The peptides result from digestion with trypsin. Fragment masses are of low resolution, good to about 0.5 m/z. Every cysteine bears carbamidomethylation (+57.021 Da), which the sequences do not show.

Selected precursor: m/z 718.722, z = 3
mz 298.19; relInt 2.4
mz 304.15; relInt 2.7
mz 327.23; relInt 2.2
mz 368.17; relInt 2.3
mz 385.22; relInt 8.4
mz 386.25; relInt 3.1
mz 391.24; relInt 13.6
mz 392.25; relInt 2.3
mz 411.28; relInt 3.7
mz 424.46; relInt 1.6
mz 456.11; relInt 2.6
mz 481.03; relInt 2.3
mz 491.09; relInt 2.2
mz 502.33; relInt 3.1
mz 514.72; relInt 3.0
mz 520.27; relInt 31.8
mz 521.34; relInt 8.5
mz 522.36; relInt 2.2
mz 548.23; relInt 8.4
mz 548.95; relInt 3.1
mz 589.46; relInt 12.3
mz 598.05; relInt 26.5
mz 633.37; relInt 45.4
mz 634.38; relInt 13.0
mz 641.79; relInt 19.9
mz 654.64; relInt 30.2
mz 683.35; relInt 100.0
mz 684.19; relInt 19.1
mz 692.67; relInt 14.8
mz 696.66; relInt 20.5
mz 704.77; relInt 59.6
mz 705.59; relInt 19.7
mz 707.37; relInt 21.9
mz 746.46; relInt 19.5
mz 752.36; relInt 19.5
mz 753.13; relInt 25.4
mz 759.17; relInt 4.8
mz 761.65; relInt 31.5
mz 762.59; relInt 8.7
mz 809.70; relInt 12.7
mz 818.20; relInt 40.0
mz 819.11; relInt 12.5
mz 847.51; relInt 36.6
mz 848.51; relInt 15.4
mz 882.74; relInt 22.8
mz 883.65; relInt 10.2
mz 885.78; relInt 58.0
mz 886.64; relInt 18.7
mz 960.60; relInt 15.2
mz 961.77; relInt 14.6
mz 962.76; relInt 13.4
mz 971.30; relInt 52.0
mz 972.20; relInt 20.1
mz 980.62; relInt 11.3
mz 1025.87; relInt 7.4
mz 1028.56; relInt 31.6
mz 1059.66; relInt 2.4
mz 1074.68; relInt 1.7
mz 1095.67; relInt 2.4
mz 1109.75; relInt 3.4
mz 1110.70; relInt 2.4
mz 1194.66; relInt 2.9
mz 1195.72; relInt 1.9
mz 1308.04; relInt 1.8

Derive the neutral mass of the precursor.
Multiplying (m/z − 1.00728) by 3 gives a neutral mass of 2153.144 Da.

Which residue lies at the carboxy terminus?
Arginine [R].

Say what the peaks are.
304.15 = y2, 391.24 = y3, 520.27 = y4, 633.37 = y5, 746.46 = y6, 847.51 = y7, 960.60 = y8, 481.03 = y8++, 1059.66 = y9, 759.17 = y13++, 885.78 = y16++, 971.30 = y17++, 385.22 = b3, 980.62 = b9, 491.09 = b9++, 1095.67 = b10, 548.23 = b10++, 1194.66 = b11, 598.05 = b11++, 654.64 = b12++, 704.77 = b13++, 761.65 = b14++, 818.20 = b15++, 882.74 = b16++, 368.17 = b3-NH3, 752.36 = b14-H2O++, 386.25 = b3 M+1, 392.25 = y3 M+1, 634.38 = y5 M+1, 848.51 = y7 M+1, 1195.72 = b11 M+1

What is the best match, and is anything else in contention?
1) NVK(+43.01)GPVREGDVLTLLESER (0.85)

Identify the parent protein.
Small ribosomal subunit protein eS28 (RPS28, P62857, Homo sapiens), residues 45 to 63.

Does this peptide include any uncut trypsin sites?
missed=1; after R7.

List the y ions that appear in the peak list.
y2, y3, y4, y5, y6, y7, y8, y9, y13, y16 and y17.

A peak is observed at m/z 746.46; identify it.
m/z 746.46 represents y6, namely the last 6 residues (LLESER), charge 1+.